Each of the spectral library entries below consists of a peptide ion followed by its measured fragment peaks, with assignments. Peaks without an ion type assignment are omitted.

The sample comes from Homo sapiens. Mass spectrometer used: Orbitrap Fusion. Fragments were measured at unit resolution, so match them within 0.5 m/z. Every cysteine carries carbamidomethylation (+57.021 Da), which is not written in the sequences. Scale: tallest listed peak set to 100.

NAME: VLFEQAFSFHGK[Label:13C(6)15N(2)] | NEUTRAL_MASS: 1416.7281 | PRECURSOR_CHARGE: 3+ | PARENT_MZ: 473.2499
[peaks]
137.13: 20 y1-H2O
155.07: 17 y1
175.12: 22 y3²⁺
185.12: 100 a2
195.07: 16 b2-H2O or y2-NH3
212.12: 39 y2
249.08: 53 y4²⁺
268.12: 16 y7³⁺
331.13: 12 y3-H2O
349.16: 72 y3
360.13: 9 b3
496.27: 23 y4
583.27: 49 y5
584.24: 11 y5 13C
730.35: 45 y6
731.31: 12 y6 13C
801.38: 45 y7
802.34: 16 y7 13C
912.39: 25 y8-NH3
913.38: 14 y8-NH3 13C
929.36: 17 y8
930.40: 11 y8 13C
1058.44: 12 y9
Confidence in the match: 0.99

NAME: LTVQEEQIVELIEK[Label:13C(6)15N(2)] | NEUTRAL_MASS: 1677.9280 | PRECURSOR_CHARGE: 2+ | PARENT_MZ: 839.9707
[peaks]
155.08: 58 y1
187.13: 76 a2
197.09: 78 b2-H2O
215.11: 100 b2
284.17: 73 y2
296.18: 66 b3-H2O
397.22: 53 y3
442.19: 26 b4
510.35: 68 y4
639.36: 76 y5
640.38: 31 y5 13C
738.34: 71 y6
851.45: 60 y7
852.38: 26 y7 13C
962.51: 27 y8-NH3
979.61: 42 y8
980.55: 30 y8 13C
1108.53: 82 y9
1109.52: 63 y9 13C
1237.56: 90 y10
1238.54: 62 y10 13C
1348.66: 42 y11-NH3
1349.63: 37 y11-NH3 13C
1365.62: 41 y11
1366.58: 40 y11 13C
Confidence in the match: 0.99

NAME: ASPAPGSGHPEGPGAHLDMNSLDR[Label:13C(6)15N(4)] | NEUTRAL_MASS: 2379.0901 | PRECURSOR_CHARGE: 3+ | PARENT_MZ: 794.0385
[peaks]
159.04: 6 b2
185.08: 30 y1
238.11: 26 b3-H2O
256.05: 14 b3
299.13: 9 a4
327.15: 8 b4
555.92: 11 y9²⁺
614.24: 6 y5
668.57: 7 y12²⁺
685.59: 100 y20³⁺
696.98: 18 y13²⁺
709.27: 13 y21³⁺
745.32: 26 y6
746.37: 10 y6 13C
761.55: 6 y14²⁺
770.52: 6 y23³⁺
810.07: 50 y15²⁺
860.31: 22 y7
861.30: 12 y7 13C
878.61: 6 y16²⁺
950.67: 6 y18²⁺
973.43: 19 y8
974.43: 12 y8 13C
979.18: 13 y19²⁺
1027.73: 97 y20²⁺
1054.39: 8 y21-NH3²⁺ or y21-H2O²⁺
1110.48: 10 y9
1111.58: 15 y22²⁺
1392.57: 7 y13
1618.58: 15 y15
Confidence in the match: 0.99